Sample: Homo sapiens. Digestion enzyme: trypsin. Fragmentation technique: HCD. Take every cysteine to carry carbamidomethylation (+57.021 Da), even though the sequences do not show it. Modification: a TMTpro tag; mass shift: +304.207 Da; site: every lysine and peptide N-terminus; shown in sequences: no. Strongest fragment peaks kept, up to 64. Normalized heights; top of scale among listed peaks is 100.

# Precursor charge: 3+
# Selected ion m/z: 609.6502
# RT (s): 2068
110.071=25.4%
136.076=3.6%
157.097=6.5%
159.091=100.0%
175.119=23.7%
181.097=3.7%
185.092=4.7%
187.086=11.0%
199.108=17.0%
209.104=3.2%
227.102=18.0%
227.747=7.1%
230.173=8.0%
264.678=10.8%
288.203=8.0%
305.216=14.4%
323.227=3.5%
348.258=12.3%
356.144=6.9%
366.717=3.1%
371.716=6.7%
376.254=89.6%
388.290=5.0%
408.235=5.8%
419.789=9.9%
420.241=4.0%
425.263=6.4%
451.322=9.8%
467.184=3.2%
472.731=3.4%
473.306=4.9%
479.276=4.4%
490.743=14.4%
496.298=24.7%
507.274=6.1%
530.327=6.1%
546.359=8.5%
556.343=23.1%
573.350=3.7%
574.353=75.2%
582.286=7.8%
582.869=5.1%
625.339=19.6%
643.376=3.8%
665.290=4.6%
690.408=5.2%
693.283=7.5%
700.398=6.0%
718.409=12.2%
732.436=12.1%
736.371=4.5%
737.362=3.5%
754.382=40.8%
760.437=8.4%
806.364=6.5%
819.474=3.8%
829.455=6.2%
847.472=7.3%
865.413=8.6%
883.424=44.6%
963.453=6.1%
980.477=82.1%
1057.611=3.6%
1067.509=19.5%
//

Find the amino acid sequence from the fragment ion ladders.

The precursor, m/z 609.6502 with charge state 3+, has neutral mass 1825.929 Da.

Starting from water plus a proton (19.018), the y series reads from the C-terminus:
y1 175.119: +156.101 = R
y2 288.203: +113.084 = L/I
y3 425.263: +137.060 = H
y4 496.298: +71.035 = A
y5 625.339: +129.041 = E
y6 754.382: +129.043 = E
y7 883.424: +129.042 = E
y8 980.477: +97.053 = P
y9 1067.509: +87.032 = S
Going from the last y ion to the whole peptide (MH+): 759.43 = a gap (residues unknown)

b series read N-terminus first; origin at a proton (1.007):
b1 376.254: +375.247 = A with the terminal +304.21
b2 473.306: +97.052 = P
b3 574.353: +101.047 = T
b4 760.437: +186.084 = W
b5 847.472: +87.035 = S

The spectrum is assigned to APTWSPEEEAHLR, calculated mass 1825.928 Da. Note that the steps do not separate L from I.

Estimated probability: 99%
Assigned peaks: y1 (175.119) | y2 (288.203) | y3 (425.263) | y4 (496.298) | y5 (625.339) | y6 (754.382) | y7 (883.424) | y8 (980.477) | y8^2 (490.743) | y9 (1067.509) | b1 (376.254) | b2 (473.306) | b3 (574.353) | b4 (760.437) | b5 (847.472) | y3-NH3 (408.235) | y4-NH3 (479.276) | y6-H2O (736.371) | y6-NH3 (737.362) | y7-H2O (865.413) | y8-NH3 (963.453) | b3-H2O (556.343) | b5-H2O (829.455) | a1 (348.258) | a3 (546.359) | a4 (732.436) | a5 (819.474) | int(SP-CO) (157.097) | int(PT-H2O) (181.097) | int(SP) (185.092) | int(PT) (199.108) | int(AH) (209.104) | int(PE) (227.102) | int(PEE) (356.144) | int(PEEEAH) (693.283) | imm H (110.071) | imm W (159.091) | tag ion (305.216)